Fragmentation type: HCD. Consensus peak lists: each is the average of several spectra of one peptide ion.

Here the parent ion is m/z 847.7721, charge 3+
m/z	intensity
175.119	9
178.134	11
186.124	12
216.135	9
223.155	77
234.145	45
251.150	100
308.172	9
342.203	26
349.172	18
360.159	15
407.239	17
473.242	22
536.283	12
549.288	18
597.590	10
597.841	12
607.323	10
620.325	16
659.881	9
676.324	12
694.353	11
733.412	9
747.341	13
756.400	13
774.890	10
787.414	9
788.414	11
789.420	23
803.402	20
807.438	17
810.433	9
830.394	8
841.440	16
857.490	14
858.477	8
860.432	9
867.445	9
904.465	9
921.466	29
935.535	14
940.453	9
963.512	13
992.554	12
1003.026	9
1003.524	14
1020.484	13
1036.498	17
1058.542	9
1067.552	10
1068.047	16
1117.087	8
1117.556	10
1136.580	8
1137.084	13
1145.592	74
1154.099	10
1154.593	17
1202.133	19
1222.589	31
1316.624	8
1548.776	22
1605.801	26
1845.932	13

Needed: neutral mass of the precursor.
2540.294 Da, which is the difference m/z − 1.00728 multiplied by 3.

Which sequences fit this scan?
{"HLGVEASLK[+58.0055]PTKWDGMLASLDSK": "secure"}

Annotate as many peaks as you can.
y2-18 = 216.135, a2 = 223.155, y2 = 234.145, b2 = 251.150, b3 = 308.172, y3 = 349.172, b4 = 407.239, b5 = 536.283, y5 = 549.288, b6 = 607.323, y6 = 620.325, b7 = 694.353, y7 = 733.412, y14(2+) = 774.890, b8-18 = 789.420, b8 = 807.438, y9 = 921.466, y18(2+) = 1003.524, y10 = 1036.498, y19(2+) = 1068.047, y21-18(2+) = 1137.084, b21-18(2+) = 1145.592, b21(2+) = 1154.593, y11 = 1222.589, y14 = 1548.776

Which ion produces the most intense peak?
The ion b2 accounts for m/z 251.150: the first 2 residues (HL), charge 1+.

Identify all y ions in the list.
y2, y3, y5, y6, y7, y9, y10, y11, y14, y18 and y19.

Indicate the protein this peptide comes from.
L-cystine-binding protein TcyJ (tcyJ, P0AEM9), residues 77 to 99.